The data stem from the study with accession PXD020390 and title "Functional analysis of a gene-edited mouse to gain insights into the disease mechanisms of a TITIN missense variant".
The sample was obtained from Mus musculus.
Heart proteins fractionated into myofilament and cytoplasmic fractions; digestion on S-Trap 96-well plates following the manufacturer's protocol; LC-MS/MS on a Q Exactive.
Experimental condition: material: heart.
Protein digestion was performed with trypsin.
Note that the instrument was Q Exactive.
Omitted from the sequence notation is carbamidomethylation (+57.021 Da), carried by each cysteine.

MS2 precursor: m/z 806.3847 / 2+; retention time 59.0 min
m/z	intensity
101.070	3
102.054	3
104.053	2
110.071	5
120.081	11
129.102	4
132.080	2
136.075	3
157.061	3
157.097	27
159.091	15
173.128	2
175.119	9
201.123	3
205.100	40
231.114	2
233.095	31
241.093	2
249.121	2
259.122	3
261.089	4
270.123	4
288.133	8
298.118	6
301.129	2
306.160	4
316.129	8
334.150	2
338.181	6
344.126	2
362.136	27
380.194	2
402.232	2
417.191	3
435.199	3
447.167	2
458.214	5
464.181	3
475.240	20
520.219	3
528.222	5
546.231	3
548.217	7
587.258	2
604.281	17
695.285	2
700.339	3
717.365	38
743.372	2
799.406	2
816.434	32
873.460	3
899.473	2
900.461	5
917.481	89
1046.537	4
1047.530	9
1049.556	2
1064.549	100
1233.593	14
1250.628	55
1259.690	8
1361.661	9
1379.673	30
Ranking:
1. TMEWFTVLEHYR | very high, 99%
PTMs: none | Theoretical neutral mass: 1610.7551 Da | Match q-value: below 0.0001 | Protein: Myosin-binding protein C, cardiac-type (Mybpc3, O70468) | Residues: 1105-1116 | Precursor neutral mass: 1610.755 Da | Residues whose order the peaks leave open: T1-M2
Marked peaks:
- imm E, 102.054
- imm M, 104.053
- imm H, 110.071
- imm F, 120.081
- imm Y, 136.075
- imm W, 159.091
- int. TV-CO, 173.128
- y1, 175.119
- int. TV, 201.123
- a2, 205.100
- int. FT-H2O, 231.114
- b2, 233.095
- int. FT, 249.121
- int. ME, 261.089
- int. EW-CO, 288.133
- int. EW-H2O, 298.118
- int. HY, 301.129
- int. EW, 316.129
- y2, 338.181
- b3-H2O, 344.126
- b3, 362.136
- int. LEH, 380.194
- int. WFT-H2O, 417.191
- int. WFT, 435.199
- int. MEW, 447.167
- y3-NH3, 458.214
- y3, 475.240
- a4, 520.219
- b4, 548.217
- y4-NH3, 587.258
- y4, 604.281
- b5, 695.285
- y5-NH3, 700.339
- y5, 717.365
- y6-NH3, 799.406
- y6, 816.434
- y7-H2O, 899.473
- y7-NH3, 900.461
- y7, 917.481
- y8-H2O, 1046.537
- y8-NH3, 1047.530
- y8, 1064.549
- y9-NH3, 1233.593
- y9, 1250.628
- y10-H2O, 1361.661
- y10, 1379.673